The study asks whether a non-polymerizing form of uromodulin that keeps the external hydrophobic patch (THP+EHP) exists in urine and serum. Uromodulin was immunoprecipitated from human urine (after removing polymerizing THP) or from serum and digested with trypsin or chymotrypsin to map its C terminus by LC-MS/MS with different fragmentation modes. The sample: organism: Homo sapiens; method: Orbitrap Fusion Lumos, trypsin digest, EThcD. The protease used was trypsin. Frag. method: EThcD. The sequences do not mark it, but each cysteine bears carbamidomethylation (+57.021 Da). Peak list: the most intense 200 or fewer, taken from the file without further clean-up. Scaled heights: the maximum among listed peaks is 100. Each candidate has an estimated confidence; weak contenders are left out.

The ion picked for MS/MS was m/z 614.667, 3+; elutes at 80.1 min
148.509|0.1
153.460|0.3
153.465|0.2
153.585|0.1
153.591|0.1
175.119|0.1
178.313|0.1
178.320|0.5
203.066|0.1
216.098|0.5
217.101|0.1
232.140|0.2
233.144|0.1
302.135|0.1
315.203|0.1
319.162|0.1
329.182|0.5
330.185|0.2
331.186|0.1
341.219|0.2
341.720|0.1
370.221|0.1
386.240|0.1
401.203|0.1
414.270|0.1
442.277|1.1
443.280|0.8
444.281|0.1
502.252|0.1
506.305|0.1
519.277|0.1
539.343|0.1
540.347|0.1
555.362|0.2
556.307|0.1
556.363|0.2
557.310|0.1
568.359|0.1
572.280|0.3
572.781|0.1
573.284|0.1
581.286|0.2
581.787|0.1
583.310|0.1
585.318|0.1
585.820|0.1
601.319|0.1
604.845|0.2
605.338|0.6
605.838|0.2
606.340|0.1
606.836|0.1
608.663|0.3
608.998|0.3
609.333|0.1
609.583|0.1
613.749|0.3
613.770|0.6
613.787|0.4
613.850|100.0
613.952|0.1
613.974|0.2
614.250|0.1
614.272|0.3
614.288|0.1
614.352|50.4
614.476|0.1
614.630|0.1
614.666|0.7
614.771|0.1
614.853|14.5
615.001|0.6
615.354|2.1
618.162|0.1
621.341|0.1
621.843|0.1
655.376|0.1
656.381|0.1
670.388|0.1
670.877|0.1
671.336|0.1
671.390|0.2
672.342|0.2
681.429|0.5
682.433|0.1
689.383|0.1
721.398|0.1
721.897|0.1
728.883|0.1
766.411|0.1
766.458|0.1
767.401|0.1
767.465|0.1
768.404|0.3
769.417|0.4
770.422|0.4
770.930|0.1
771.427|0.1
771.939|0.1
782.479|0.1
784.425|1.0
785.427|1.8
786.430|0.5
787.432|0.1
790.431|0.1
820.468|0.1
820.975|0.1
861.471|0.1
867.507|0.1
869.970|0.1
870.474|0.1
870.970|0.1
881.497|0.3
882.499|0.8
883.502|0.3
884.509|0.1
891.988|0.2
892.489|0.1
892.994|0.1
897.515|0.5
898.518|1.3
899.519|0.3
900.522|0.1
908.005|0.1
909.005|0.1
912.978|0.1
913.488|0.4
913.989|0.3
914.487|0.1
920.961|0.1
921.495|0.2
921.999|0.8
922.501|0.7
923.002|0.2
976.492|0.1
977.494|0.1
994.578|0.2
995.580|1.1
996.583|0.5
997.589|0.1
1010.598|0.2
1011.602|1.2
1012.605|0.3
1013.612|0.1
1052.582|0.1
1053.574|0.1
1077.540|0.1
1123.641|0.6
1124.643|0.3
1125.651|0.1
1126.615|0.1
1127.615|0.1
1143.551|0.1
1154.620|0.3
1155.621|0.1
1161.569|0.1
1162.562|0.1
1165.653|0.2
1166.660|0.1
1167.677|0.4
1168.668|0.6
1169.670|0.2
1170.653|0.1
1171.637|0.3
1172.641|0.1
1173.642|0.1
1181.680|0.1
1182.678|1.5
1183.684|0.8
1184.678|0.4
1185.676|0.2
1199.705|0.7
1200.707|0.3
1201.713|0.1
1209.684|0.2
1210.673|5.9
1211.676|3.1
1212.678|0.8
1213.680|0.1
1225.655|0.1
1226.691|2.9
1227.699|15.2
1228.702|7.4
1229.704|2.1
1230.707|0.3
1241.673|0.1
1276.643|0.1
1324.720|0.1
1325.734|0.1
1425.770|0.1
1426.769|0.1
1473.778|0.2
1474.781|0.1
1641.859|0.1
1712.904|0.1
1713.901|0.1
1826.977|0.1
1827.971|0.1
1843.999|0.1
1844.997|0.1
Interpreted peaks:
315.203: y3 +PAK
386.240: y4 +A
681.429: y7 +PVV
341.219: y7^2
782.479: y8 +T
1170.653: y12
585.820: y12^2
1241.673: y13 +A
621.341: y13^2
670.877: y14^2 +V
721.398: y15^2 +T
820.468: y17^2 +VV
370.221: z4
568.359: z6 +VV
766.458: z8 +TP
867.507: z9 +T
1053.574: z11 +AD
1154.620: z12 +T
1225.655: z13 +A
1324.720: z14 +V
1425.770: z15 +T
869.970: z18^2 +DVV
203.066: b2 +SD
302.135: b3 +V
401.203: b4 +V
502.252: b5 +T
601.319: b6 +V
1161.569: b12
319.162: c3 +SDV
519.277: c5 +VT
689.383: c7 +VA
790.431: c8 +T
861.471: c9 +A
976.492: c10 +D
1077.540: c11 +T
1473.778: c15
1641.859: c17 +AP
1712.904: c18 +A
1052.582: y11-17
767.465: z8+1
1155.621: z12+1
1325.734: z14+1
583.310: b6-18
1143.551: b12-18
608.663: precursor-18^3
614.666: precursor^3
921.495: precursor^2
341.720: y7^2 iso1
608.998: precursor-18^3 iso1
609.333: precursor-18^3 iso2
615.001: precursor^3 iso1
621.843: y13^2 iso1
682.433: y7 iso1
721.897: y15^2 iso1
820.975: y17^2 iso1
870.474: z18^2 iso1
870.970: z18^2 iso2
977.494: c10 iso1
1426.769: z15 iso1
1474.781: c15 iso1
1713.901: c18 iso1
Plausible peptides:
1. SDVVTVATADTTPVVAPAK: low, 60%
Precursor neutral mass: 1840.979 Da